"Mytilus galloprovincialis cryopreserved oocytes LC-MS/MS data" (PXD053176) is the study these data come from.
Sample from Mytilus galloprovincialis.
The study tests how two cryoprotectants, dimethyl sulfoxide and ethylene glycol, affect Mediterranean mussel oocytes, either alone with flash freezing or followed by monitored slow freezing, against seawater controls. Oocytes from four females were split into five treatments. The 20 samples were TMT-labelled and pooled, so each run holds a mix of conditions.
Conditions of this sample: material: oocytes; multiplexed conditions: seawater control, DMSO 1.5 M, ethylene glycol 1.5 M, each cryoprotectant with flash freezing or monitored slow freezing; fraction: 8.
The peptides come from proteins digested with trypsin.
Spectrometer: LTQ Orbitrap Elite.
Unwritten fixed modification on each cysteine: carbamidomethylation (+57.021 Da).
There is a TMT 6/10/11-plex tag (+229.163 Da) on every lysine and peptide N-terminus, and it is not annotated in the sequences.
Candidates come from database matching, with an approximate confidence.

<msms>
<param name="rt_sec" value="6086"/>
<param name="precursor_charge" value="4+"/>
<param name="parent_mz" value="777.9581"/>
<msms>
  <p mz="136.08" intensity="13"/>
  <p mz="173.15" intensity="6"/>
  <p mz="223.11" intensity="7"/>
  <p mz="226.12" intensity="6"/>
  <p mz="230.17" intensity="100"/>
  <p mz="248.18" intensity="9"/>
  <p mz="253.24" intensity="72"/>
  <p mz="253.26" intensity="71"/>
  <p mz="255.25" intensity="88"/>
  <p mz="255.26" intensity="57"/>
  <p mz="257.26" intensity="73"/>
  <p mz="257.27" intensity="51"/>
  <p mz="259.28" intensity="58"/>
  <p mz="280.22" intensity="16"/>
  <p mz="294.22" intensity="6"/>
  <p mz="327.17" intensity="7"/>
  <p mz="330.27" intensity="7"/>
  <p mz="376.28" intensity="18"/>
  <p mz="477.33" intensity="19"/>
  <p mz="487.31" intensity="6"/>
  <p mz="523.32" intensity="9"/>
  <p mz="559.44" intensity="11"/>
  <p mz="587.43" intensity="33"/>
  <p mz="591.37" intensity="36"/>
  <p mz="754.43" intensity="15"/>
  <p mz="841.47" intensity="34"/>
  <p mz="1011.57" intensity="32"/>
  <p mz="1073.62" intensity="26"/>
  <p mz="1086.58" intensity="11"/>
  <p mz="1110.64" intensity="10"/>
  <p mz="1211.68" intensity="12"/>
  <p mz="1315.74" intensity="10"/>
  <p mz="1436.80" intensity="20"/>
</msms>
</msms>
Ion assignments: 376.28 y1 +K, 477.33 y2 +T, 591.37 y3 +N, 754.43 y4 +Y, 841.47 y5 +S, 1011.57 y7 +GL, 1110.64 y8 +V, 1211.68 y9 +T, 1436.80 y11 +PQ, 587.43 b1 +K, 294.22 b1(2+), 1073.62 b5, 1315.74 b7 +IE, 559.44 a1, 327.17 int PQT, 136.08 imm. Y, 230.17 tag ion
Interpretation: KPCTQIEKPQTVGLSYNTK - high, 99%
Calculated monoisotopic mass: 3107.7824 Da
Explained intensity: 42%
Bond coverage: 12 of 18
Measured neutral mass: 3107.803 Da